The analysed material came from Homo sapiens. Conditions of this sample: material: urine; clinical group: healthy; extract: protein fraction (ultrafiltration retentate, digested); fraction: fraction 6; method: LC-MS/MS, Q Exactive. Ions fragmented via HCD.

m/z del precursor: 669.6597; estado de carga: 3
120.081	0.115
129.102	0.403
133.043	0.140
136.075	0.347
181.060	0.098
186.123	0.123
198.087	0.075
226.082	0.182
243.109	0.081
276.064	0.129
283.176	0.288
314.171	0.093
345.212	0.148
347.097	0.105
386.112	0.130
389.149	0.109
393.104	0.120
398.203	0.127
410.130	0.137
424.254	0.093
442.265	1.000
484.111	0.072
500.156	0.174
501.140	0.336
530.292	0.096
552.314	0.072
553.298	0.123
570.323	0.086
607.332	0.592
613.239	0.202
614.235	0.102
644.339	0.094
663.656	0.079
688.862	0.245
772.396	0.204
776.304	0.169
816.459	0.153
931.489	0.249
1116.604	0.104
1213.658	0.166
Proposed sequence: QNC[Carbamidomethyl]DIYPGKDFVQPPTK
Match confidence: 0.99
Chemical formula: C89H135N23O28S | Calculated monoisotopic mass: 2005.9568 Da | Error: +0.3 ppm | Intensity explained: 86% | Protein: Kininogen-1 (KNG1, P01042) | Organism: Homo sapiens | Precursor neutral mass: 2005.957 Da | Residues whose order the peaks leave open: Q1-N2, C3-I5, F11-V12, P15-K17
Fragment annotation:
345.212 y3
442.265 y4
570.323 y5
816.459 y7
931.489 y8
530.292 y9^2
1116.604 y10
1213.658 y11
607.332 y11^2
688.862 y12^2
243.109 b2
129.102 y1-18
424.254 y4-18
552.314 y5-18
553.298 y5-17
226.082 b2-17
386.112 b3-17
500.156 b4-18
501.140 b4-17
613.239 b5-18
776.304 b6-18
663.656 precursor-18^3
186.123 GK internal
276.064 C[Carbamidomethyl]D internal
283.176 PGK internal
389.149 C[Carbamidomethyl]DI internal
398.203 PGKD internal
644.339 PGKDFV internal
120.081 F immonium
133.043 C(cam) immonium
136.075 Y immonium